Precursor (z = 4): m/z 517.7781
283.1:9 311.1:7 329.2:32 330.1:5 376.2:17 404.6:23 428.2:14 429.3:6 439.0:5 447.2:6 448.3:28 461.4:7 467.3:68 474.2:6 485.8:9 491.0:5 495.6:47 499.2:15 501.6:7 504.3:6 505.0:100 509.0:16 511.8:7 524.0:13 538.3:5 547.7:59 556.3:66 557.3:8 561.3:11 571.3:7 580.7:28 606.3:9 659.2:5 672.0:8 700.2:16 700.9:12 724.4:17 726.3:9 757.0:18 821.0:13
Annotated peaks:
329.2,y3 +PGR
428.2,y4 +V
499.2,y5 +A
556.3,y6 +G
726.3,y8 +GL
606.3,b7(2+)
672.0,b8(2+) +M
448.3,b8(3+)
700.2,b9(2+) +G
467.3,b9(3+)
505.0,b10(3+) +L
524.0,b11(3+) +G
821.0,b12(2+) +A
547.7,b12(3+)
580.7,b13(3+) +V
311.1,y3-H2O
538.3,y6-H2O
557.3,y6 iso1
Top hit: (tmt)-GDHEK(tmt)GEMGLGAVPGR (confidence 99%)
Molecular formula: C82[13C]8H148N24[15N]2O27S
Share of listed intensity explained: 67%
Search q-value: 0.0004
Source protein: Putative hydroxypyruvate isomerase (Hyi, F1LZJ4)
Protein positions: 67-82
Taxon: Rattus norvegicus
Neutral mass: 2067.083 Da

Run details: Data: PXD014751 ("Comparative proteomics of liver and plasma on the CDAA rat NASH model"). Sampled organism(s): Rattus norvegicus. Experimental condition: strain: Han Wistar (RjHan:WI); time: 12 weeks on diet; diet: CDAA and CSAA animals mixed in one TMT plex. Digestion was done with trypsin. Acquisition: CID on Orbitrap Fusion Lumos. Fragment tolerance: 0.5 m/z.